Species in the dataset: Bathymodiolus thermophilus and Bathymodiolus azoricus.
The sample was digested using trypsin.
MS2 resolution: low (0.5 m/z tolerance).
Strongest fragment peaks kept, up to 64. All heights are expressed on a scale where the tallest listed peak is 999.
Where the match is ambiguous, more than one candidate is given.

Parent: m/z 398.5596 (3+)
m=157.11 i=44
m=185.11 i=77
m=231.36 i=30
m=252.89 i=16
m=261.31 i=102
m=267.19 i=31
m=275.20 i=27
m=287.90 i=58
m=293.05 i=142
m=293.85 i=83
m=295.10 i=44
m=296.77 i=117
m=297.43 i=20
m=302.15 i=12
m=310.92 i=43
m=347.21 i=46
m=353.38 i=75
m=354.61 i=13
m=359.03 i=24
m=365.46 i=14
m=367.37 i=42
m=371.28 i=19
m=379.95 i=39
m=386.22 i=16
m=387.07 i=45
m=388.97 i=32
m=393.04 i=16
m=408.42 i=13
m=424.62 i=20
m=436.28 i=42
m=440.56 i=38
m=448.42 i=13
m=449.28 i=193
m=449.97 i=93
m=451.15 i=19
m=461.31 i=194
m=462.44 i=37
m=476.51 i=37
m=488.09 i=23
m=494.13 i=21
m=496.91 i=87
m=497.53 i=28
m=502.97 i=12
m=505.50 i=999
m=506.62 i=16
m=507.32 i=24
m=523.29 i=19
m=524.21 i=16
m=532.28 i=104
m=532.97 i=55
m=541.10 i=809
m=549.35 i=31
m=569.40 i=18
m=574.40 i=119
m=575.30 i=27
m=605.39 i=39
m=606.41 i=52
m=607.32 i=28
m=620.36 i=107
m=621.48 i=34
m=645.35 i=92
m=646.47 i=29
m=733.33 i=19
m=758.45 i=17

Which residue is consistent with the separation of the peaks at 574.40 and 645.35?
The gap is 70.95, which matches alanine (A), residue mass 71.04.

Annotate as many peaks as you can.
347.21	y3 +AEK
461.31	y4 +N
574.40	y5 +I
645.35	y6 +A
758.45	y7 +L
505.50	y9(2+) +NH
541.10	y10(2+) +A
185.11	b2 +LA
436.28	b4 +NH
549.35	b5 +L
275.20	b5(2+)
620.36	b6 +A
367.37	b7(2+) +I
157.11	a2
462.44	y4 isotope
575.30	y5 isotope
621.48	b6 isotope
646.47	y6 isotope

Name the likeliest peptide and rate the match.
1. LANHLAINAEK - confident

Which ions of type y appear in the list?
y3, y4, y5, y6, y7, y9 and y10.

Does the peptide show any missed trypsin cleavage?
None present.

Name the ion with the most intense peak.
The annotation at m/z 505.50 is y9(2+), which stands for the last 9 residues (NHLAINAEK), charge 2+.

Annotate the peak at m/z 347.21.
m/z 347.21: y3, the last 3 residues (AEK), charge 1+.